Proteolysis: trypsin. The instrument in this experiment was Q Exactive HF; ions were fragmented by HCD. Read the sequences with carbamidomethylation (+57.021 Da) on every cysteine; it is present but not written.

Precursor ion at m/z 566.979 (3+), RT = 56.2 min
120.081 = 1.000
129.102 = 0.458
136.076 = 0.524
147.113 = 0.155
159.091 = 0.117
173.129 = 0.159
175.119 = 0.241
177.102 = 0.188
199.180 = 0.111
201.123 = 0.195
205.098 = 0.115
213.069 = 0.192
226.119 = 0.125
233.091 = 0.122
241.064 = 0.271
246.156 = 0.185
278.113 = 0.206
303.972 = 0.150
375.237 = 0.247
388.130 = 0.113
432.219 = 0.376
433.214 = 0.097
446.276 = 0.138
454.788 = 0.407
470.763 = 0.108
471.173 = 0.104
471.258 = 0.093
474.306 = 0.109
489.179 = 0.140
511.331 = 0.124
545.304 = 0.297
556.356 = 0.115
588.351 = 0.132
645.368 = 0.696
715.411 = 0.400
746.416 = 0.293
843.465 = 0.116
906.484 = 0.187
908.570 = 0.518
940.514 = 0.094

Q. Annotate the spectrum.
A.
120.081 → F immonium
715.411 → y7
432.219 → y4
545.304 → y5
175.119 → y1
177.102 → a2
246.156 → y2
446.276 → b4
843.465 → y8
205.098 → b2
470.763 → y9 2+
940.514 → y9

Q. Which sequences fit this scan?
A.
#1 GFKLPDTPQGLLGEAR (firm, 99%)

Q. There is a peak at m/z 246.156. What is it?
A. At m/z 246.156 the ion is y2, which denotes the last 2 residues (AR), charge 1+.

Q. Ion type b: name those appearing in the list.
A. b2 and b4.

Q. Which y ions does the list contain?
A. y1, y2, y4, y5, y7, y8 and y9.

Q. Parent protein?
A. Endoglin (ENG, P17813), residues 289 to 304.